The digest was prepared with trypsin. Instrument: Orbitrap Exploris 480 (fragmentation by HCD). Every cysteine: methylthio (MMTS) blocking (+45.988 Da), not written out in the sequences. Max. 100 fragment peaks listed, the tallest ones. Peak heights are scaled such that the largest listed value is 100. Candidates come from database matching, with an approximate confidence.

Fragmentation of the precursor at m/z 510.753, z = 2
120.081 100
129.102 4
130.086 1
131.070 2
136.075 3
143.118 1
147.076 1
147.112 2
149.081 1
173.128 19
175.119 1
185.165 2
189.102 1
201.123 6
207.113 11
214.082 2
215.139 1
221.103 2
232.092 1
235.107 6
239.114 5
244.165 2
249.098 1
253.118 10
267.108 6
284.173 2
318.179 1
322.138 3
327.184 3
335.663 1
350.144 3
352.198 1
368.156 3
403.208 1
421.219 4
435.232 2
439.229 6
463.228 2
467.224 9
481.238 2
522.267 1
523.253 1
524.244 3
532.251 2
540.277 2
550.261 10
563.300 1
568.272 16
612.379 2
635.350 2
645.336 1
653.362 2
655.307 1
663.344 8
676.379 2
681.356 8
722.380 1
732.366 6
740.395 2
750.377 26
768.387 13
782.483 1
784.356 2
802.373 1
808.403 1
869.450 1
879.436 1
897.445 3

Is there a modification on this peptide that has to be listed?
Negative.

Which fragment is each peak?
y2: 253.118
b2: 201.123
b4: 467.224
b5: 568.272
b6: 681.356
b7: 768.387
y2-H2O: 235.107
y3-H2O: 322.138
y7-H2O: 802.373
b5-H2O: 550.261
b6-H2O: 663.344
b7-H2O: 750.377
b8-H2O: 897.445
a2: 173.128
a4: 439.229
a5: 540.277
a6: 653.362
a7: 740.395
internal-TL: 215.139
internal-HT-H2O: 221.103
internal-HT: 239.114
internal-EH-H2O: 249.098
internal-EH: 267.108
internal-EHT-H2O: 350.144
internal-HTL: 352.198
internal-EHT: 368.156
internal-LEHT: 481.238
imm(F): 120.081

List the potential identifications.
1) SLEHTLSFS: 99%

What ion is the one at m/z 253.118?
You are looking at y2 at m/z 253.118, which corresponds to the last 2 residues (FS), charge 1+.

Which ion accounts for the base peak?
mz=120.081; ion=imm(F); description=the immonium ion of phenylalanine

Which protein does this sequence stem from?
Uncharacterized protein (AXG93_1054s1230, A0A176WMH4), residues 182 to 190 (not unique: other genes encoding it, 1).